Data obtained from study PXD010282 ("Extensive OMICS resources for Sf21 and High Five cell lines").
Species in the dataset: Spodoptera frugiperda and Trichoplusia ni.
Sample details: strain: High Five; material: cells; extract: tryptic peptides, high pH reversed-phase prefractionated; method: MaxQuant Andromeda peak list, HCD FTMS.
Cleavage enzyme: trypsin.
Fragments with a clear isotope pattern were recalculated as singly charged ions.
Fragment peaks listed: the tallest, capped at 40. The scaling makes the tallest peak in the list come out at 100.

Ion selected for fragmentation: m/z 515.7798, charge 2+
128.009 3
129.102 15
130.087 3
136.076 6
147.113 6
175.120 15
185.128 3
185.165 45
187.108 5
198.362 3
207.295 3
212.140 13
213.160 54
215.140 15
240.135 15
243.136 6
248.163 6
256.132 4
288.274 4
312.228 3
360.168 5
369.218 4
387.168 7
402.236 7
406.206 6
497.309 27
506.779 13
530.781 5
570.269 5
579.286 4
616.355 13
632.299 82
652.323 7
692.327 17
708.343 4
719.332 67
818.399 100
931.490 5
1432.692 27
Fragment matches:
m/z 175.120: y1
m/z 406.206: y4
m/z 632.299: y6
m/z 719.332: y7
m/z 360.168: y7 2+
m/z 818.399: y8
m/z 931.490: y9
m/z 213.160: b2
m/z 312.228: b3
m/z 185.165: a2
m/z 506.779: prec-H2O 2+
m/z 187.108: internal-VS
Plausible peptides:
  VLVSPEGSSR [0.99]
Modifications: none | Chemical formula: C43H75N13O16 | Theoretical neutral mass: 1029.5455 Da | Cleavages seen: 6 of 9 | From protein: Uncharacterized protein LOC113502899 isoform X1 (LOC113502899, A0A7E5WI57) | Position in protein: 189-198 | Residues whose order the peaks leave open: P5-E6, G7-S9